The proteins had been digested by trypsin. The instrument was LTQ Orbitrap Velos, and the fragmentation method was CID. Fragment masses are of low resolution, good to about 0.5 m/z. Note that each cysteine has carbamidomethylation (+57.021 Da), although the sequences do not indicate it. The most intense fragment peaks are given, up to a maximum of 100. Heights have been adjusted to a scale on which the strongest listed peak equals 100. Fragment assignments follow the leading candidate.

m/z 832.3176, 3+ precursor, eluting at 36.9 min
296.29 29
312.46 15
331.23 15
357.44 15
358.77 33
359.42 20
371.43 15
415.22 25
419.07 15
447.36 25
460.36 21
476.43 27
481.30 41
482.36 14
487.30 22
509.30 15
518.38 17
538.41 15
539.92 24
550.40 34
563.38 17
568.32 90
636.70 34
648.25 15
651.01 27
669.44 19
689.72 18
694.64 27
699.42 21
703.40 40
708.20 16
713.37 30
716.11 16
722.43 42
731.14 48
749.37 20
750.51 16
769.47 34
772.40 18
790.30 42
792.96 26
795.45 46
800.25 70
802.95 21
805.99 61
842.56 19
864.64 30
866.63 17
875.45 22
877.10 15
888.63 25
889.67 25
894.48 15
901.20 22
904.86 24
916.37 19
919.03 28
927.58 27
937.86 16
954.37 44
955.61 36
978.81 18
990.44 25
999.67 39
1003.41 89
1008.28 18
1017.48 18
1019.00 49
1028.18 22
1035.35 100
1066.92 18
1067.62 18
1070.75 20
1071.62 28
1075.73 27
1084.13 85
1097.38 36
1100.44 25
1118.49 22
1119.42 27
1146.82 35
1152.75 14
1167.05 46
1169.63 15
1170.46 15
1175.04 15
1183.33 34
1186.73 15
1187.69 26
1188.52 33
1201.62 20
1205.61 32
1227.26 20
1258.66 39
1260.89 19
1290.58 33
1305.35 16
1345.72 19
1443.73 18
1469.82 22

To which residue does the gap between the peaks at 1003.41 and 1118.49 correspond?
The two peaks differ by 115.08; this matches aspartate (D), residue mass 115.03.

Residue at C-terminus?
That is lysine (K).

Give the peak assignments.
481.30: y4 | 568.32: y5 | 669.44: y6 | 415.22: y7++ | 916.37: y8 | 1003.41: y9 | 1118.49: y10 | 1205.61: y11 | 731.14: y14++ | 1035.35: b8 | 1290.58: b11 | 790.30: b14++ | 1146.82: b20++ | 1175.04: b21++ | 1100.44: y10-H2O | 875.45: y16++ or b7 | 482.36: y4 iso1

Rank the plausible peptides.
YFSTSCECPSASDSSCTSYNGK (99%)

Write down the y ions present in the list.
y4, y5, y6, y7, y8, y9, y10, y11 and y14.

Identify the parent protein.
Tetraspanin (TSPAN8, A0A4X1W173), residues 165 to 186; number of other genes with the same peptide: 1.